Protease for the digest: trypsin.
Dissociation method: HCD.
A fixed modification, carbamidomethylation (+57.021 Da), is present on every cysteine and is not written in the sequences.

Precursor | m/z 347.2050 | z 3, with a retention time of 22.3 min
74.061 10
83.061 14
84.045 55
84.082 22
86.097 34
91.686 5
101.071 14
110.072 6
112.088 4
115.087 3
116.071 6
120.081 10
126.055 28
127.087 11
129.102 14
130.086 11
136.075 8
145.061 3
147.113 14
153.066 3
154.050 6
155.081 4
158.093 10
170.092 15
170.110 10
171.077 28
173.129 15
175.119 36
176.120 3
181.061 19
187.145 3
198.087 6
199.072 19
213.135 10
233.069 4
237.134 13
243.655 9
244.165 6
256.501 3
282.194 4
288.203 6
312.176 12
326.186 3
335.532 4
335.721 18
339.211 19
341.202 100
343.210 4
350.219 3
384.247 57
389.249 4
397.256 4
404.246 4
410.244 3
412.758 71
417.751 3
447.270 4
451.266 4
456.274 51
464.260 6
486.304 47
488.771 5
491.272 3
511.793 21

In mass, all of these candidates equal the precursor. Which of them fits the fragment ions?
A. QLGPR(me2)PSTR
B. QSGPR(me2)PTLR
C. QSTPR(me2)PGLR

B; QSGPR(me2)PTLR. Matching b and y ions: 3 for A, 10 for B and 4 for C.

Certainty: 90%
Annotation: 74.061 imm. T | 84.045 imm. Q-17 | 86.097 imm. L/I | 101.071 a1 | 112.088 imm. R-17 | 127.087 int. GP-28 | 145.061 int. SG | 155.081 int. GP | 158.093 y1-17 | 175.119 y1 | 176.120 y1 isotope | 198.087 b2-18 | 199.072 b2-17 | 243.655 y4^2 | 256.501 y6^3 | 282.194 int. PR(me2) | 288.203 y2 | 326.186 b6^2 | 335.721 y5^2 | 339.211 int. GPR(me2) | 341.202 precursor-18^3 | 384.247 y6^2 | 389.249 y3 | 404.246 y7-17^2 | 412.758 y7^2 | 447.270 y8-18^2 | 456.274 y8^2 | 486.304 y4